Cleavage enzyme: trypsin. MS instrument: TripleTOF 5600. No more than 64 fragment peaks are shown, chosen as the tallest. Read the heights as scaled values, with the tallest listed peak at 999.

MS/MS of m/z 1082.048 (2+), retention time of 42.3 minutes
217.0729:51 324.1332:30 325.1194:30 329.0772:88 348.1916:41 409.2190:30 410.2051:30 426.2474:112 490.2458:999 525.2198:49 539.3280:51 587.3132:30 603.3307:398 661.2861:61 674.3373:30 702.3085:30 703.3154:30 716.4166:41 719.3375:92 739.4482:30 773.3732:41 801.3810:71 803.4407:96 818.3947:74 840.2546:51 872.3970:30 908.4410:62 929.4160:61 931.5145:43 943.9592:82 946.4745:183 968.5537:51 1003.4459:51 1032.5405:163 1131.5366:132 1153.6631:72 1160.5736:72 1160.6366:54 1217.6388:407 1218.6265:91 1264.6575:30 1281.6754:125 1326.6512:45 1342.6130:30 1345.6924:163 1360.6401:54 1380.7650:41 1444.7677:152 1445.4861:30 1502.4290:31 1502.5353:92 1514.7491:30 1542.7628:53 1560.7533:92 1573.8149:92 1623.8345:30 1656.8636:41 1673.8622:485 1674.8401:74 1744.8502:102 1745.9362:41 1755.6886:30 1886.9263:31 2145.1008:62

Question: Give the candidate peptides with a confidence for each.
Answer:
  YIAAGNEVQGGATQSILPAM[Oxidation]R (99%)

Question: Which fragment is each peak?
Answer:
y4	490.2458
y5	603.3307
y6	716.4166
y7	803.4407
y8	931.5145
y9	1032.5405
y12	1217.6388
y13	1345.6924
y14	1444.7677
y15	1573.8149
y17	1744.8502
y18(2+)	908.4410
y19	1886.9263
y19(2+)	943.9592
b3	348.1916
b7	719.3375
b8	818.3947
b9	946.4745
b12	1131.5366
b14	1360.6401
b16	1560.7533
b17	1673.8622
y4-CH4SO	426.2474
y5-CH4SO	539.3280
y7-CH4SO	739.4482
y9-CH4SO	968.5537
y14-CH4SO	1380.7650
b7-NH3	702.3085
b8-NH3	801.3810
b14-H2O	1342.6130
b16-H2O	1542.7628

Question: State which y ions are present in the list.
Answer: y4, y5, y6, y7, y8, y9, y12, y13, y14, y15, y17, y18 and y19.